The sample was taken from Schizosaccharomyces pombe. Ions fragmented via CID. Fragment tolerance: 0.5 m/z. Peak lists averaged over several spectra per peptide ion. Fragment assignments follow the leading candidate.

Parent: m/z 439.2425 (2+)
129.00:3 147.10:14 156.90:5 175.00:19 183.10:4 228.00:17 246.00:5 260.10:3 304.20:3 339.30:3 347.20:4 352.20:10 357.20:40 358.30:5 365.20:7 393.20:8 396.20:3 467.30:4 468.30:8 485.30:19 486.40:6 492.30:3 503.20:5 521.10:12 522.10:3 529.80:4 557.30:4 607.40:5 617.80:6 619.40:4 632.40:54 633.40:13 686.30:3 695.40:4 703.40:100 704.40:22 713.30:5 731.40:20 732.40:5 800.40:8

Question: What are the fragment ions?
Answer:
* 260.10 = y_2
* 357.20 = y_3
* 485.30 = y_4
* 632.40 = y_5
* 703.40 = y_6
* 352.20 = y_6 2+
* 175.00 = b_2
* 246.00 = b_3
* 393.20 = b_4
* 521.10 = b_5
* 731.40 = b_7
* 129.00 = y_1-H2O
* 339.30 = y_3-H2O
* 467.30 = y_4-H2O
* 468.30 = y_4-NH3
* 686.30 = y_6-NH3
* 228.00 = b_3-H2O
* 503.20 = b_5-H2O
* 713.30 = b_7-H2O
* 365.20 = a_4
* 147.10 = y_1 or a_2
* 358.30 = y_3 isotope
* 486.40 = y_4 isotope
* 522.10 = b_5 isotope
* 633.40 = y_5 isotope
* 704.40 = y_6 isotope
* 732.40 = b_7 isotope

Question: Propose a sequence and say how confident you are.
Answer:
  SSAFQPLK (99%)

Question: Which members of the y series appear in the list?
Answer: y2, y3, y4, y5 and y6.

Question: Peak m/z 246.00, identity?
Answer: Peak m/z 246.00 -> b_3: the first 3 residues (SSA), charge 1+.

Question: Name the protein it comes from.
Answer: Isocitrate dehydrogenase [NAD] subunit 1, mitochondrial (idh1, O13696), residues 9 to 16.

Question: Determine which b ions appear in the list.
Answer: b2, b3, b4, b5 and b7.